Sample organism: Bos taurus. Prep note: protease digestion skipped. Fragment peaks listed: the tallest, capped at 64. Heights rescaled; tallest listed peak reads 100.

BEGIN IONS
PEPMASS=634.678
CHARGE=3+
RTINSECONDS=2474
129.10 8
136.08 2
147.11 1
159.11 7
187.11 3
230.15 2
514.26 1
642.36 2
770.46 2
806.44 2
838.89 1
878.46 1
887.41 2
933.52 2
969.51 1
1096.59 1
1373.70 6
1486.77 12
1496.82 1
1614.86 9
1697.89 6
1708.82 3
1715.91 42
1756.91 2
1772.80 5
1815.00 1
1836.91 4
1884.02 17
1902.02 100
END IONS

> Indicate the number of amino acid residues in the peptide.
Its length is 15 residues.

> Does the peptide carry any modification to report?
Negative.

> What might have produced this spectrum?
SVTKIYNYYKKFGYK (confidence 0.99)

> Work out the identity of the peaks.
129.10 is y(1)-H2O | 136.08 is immonium Y | 147.11 is y(1) | 159.11 is a(2) | 187.11 is b(2) | 230.15 is internal TK | 514.26 is y(4) | 642.36 is y(5) | 770.46 is y(6) | 806.44 is b(7) | 878.46 is b(14) 2+ | 933.52 is y(7) | 969.51 is b(8) | 1373.70 is y(10) | 1486.77 is y(11) | 1614.86 is y(12) | 1697.89 is y(13)-H2O | 1715.91 is y(13) | 1902.02 is parent

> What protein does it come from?
Transaldolase (TALDO1, Q2TBL6), residues 216 to 230.